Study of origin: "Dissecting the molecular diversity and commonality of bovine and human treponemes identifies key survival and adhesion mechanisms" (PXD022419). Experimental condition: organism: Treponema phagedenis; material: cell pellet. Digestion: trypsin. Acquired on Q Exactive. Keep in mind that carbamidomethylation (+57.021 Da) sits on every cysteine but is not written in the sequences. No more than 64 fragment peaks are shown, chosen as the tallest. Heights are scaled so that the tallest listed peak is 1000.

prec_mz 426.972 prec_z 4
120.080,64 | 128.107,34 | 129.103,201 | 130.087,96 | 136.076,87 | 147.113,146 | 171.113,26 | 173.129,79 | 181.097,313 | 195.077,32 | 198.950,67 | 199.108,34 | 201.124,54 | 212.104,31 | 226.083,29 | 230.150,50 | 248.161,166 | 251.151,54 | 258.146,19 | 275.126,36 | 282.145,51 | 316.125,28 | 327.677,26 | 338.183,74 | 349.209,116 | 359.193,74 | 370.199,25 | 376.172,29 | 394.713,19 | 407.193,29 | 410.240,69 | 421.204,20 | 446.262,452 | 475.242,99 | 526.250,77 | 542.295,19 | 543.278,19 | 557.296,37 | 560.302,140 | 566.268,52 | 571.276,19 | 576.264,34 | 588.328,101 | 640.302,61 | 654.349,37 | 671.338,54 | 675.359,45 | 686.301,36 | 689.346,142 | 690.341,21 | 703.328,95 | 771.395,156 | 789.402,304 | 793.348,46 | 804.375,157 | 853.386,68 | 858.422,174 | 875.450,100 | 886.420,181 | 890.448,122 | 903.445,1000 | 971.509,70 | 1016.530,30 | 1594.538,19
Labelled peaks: 147.11 (y1 +K), 248.16 (y2 +T), 349.21 (y3 +T), 446.26 (y4 +P), 560.30 (y5 +N), 689.35 (y6 +E), 201.12 (b2 +VT), 338.18 (b3 +H), 475.24 (b4 +H), 588.33 (b5 +L), 675.36 (b6 +S), 789.40 (b7 +N), 903.45 (b8 +N), 1016.53 (b9 +I), 129.10 (y1-18), 130.09 (y1-17), 230.15 (y2-18), 542.30 (y5-18), 543.28 (y5-17), 671.34 (y6-18), 771.40 (b7-18), 886.42 (b8-17), 173.13 (a2), 875.45 (a8), 171.11 (internal-PT-28), 181.10 (internal-PT-18), 199.11 (internal-PT), 212.10 (internal-NP), 251.15 (internal-HL), 275.13 (internal-HH), 316.13 (internal-SNN), 376.17 (internal-THH)
First choice: VTHHLSNNIENPTTK (prob. 0.99)
Matched intensity: 71%